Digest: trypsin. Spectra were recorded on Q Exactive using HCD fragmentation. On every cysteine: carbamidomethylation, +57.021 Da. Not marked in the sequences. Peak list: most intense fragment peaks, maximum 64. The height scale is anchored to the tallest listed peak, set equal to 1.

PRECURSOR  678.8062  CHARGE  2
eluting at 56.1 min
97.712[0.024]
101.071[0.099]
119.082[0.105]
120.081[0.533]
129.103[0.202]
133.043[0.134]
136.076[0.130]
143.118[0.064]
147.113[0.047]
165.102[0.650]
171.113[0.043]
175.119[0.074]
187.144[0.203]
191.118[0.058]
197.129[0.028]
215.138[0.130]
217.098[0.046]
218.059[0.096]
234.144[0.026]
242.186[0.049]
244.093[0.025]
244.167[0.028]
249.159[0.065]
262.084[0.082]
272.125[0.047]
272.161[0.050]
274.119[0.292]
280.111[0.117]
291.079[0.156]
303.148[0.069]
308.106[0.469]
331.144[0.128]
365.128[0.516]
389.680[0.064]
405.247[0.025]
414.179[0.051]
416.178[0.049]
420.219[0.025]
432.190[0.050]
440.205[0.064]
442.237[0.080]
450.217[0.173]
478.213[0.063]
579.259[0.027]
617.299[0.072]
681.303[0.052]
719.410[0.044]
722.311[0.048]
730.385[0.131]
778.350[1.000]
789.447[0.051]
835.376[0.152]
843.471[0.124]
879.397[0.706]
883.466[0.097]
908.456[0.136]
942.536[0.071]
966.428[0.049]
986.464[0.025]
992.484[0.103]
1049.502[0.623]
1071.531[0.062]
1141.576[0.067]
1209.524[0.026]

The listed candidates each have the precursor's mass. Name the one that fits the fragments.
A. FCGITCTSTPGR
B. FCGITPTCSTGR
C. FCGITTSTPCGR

Answer: B, FCGITPTCSTGR.

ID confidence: confident
Fragment ions:
120.081 imm(F)
133.043 imm(C(cam))
143.118 internal GI-CO
171.113 internal GI
175.119 y1
187.144 internal IT-CO
197.129 internal IT-H2O
215.138 internal IT
218.059 internal CG
262.084 internal TC
272.161 internal GIT
280.111 a2
308.106 b2
331.144 internal CGI
365.128 b3
389.680 y7++
420.219 y4
432.190 internal CGIT
440.205 y8++
450.217 a4
478.213 b4
579.259 b5
681.303 y6
778.350 y7
879.397 y8
992.484 y9
1049.502 y10
1209.524 y11